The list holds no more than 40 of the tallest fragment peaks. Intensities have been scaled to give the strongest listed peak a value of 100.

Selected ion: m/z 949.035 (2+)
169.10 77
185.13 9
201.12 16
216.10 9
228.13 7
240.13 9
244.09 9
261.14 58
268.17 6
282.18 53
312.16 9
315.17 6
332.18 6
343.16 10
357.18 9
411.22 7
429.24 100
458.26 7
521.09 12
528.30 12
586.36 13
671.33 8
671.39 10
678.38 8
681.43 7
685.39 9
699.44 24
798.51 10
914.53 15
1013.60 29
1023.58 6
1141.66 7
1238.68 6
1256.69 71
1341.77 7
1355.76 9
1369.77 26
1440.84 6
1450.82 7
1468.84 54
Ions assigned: 169.10 = internal PA, 185.13 = internal AL, 201.12 = b2, 216.10 = internal SQ, 228.13 = internal QV, 244.09 = internal QD, 261.14 = y2, 268.17 = internal VPA, 282.18 = internal PAL, 312.16 = b3-H2O, 315.17 = internal SQV, 332.18 = y3, 343.16 = internal VQD, 357.18 = internal QDI, 411.22 = y4-H2O, 429.24 = y4, 458.26 = b4, 528.30 = y5, 586.36 = b5, 681.43 = b6-H2O, 685.39 = b12 2+, 699.44 = b6, 914.53 = b8, 1013.60 = b9, 1141.66 = b10, 1238.68 = b11-H2O, 1256.69 = b11, 1341.77 = a12, 1369.77 = b12, 1440.84 = a13, 1450.82 = b13-H2O, 1468.84 = b13
Candidates:
  LSEKKISQVQDIVPALE, probability 99%
PTMs: none | Calculated mass: 1896.0568 Da | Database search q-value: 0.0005 | Observed mass: 1896.055 Da | Peptide ends: one end was not made by the enzyme | Order taken from the database: L1-S2, E3-K4, S7-Q8, L16-E17

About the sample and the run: Sample: Caenorhabditis elegans. Sample conditions: strain: syp-4::ha(ie29); gfp::cosa-1(meIs8); genotype: HA-tagged SYP-4, GFP-tagged COSA-1; material: meiotic nuclei from germline; time: young adult (48 hours after L1); medium: peptone-enriched nematode growth medium with E. coli OP50; treatment: bait: anti-HA antibody (SYP-4::HA); extract: anti-HA immunoprecipitation, in-gel digestion. Protein cleavage by chymotrypsin.